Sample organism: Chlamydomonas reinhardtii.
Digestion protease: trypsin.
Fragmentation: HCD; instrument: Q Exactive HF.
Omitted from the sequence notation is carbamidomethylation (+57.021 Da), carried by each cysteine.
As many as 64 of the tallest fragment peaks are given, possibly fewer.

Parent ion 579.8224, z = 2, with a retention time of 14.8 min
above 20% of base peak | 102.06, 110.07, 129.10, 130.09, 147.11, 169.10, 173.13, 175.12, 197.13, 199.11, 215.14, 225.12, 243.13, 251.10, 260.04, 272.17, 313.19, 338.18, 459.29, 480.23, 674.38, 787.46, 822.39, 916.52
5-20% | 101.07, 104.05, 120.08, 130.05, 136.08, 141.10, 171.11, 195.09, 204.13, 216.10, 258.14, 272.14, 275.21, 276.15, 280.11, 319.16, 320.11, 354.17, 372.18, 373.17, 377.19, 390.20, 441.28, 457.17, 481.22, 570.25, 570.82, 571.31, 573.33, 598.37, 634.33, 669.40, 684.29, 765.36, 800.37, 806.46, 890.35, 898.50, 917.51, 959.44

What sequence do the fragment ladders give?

With m/z 579.8224 and charge 2+, the precursor has a neutral mass of 1157.630 Da.

y series, C-terminal end first, starting from the mass of water plus a proton (19.018):
y1 147.11: +128.09 = K
y2 275.21: +128.10 = K
y4 459.29: +184.08 = possibly P + S
y5 573.33: +114.04 = N
y6 674.38: +101.05 = T
y7 787.46: +113.08 = L/I
y8 916.52: +129.06 = E
Last y ion to MH+: 242.12 = possibly E + L/I, or N + Q

Starting from a proton (1.007), the b series reads from the N-terminus:
b2 243.13: +242.12 = possibly E + L/I, or K + N
b3 372.18: +129.05 = E

So far the sequence reads [242.12 Da]ELTN[184.08 Da]KK, with masses in place of the unread parts. L stands for leucine or isoleucine, which have the same mass.

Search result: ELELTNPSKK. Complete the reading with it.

242.12 = EL (calculated 242.127)
184.08 = PS (calculated 184.085)
Total: 1157.629 Da calculated, 1157.630 Da from the precursor.

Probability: 99%
Assigned peaks:
- 102.06: a1
- 129.10: y1-H2O
- 130.09: y1-NH3
- 147.11: y1
- 215.14: a2
- 225.12: b2-H2O
- 243.13: b2
- 275.21: y2
- 313.19: PSK internal
- 354.17: b3-H2O
- 372.18: b3
- 441.28: y4-H2O
- 459.29: y4
- 570.82: p-H2O(2+)
- 571.31: p-NH3(2+)
- 573.33: y5
- 674.38: y6
- 787.46: y7
- 898.50: y8-H2O
- 916.52: y8
Likely co-fragmented peptide: TVHGMMLNEK (2+, m/z 580.28): b3 338.18, y3 390.20, y5 634.33, y6 765.36, y7 822.39, y8 959.44